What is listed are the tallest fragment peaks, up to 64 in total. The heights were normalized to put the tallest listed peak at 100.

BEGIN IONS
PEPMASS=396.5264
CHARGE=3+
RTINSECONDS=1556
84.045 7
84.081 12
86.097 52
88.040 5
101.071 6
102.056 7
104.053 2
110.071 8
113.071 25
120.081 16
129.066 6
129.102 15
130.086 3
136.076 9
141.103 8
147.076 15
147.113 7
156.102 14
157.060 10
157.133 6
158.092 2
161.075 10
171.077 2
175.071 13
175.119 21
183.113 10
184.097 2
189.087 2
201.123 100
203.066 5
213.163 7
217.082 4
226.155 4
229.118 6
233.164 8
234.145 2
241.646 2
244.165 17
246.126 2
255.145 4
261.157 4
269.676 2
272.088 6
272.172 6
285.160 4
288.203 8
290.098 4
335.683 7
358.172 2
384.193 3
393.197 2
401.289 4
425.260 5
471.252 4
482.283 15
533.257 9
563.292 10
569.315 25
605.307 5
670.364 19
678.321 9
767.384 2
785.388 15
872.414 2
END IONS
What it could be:
1. DISSDTSGHLR (99%)
Calculated monoisotopic mass: 1186.5578 Da
Matched intensity: 58%
Bond coverage: 9 of 10
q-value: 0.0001
Source protein: Annexin (DPMN_098065, A0A9D4R6A9)
Residues: 149-159
Protein's organism: Dreissena polymorpha
Order not fixed by the main ion series: D1-I2
Ion assignments: 175.119 y1, 288.203 y2, 425.260 y3, 482.283 y4, 241.646 y4(2+), 569.315 y5, 285.160 y5(2+), 670.364 y6, 335.683 y6(2+), 785.388 y7, 393.197 y7(2+), 872.414 y8, 229.118 b2, 158.092 y1-17, 767.384 y7-18, 384.193 y7-18(2+), 88.040 a1, 201.123 a2, 147.076 int. SS-28, 157.060 int. SS-18, 171.077 int. TS-18, 175.071 int. SS, 189.087 int. TS, 203.066 int. SD, 217.082 int. DT, 272.088 int. SSD-18, 290.098 int. SSD, 86.097 imm. L/I, 110.071 imm. H

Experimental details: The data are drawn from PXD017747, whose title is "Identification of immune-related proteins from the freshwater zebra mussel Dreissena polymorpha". Organism(s): Dreissena polymorpha. For digestion, trypsin was used. The instrument used was Q Exactive HF.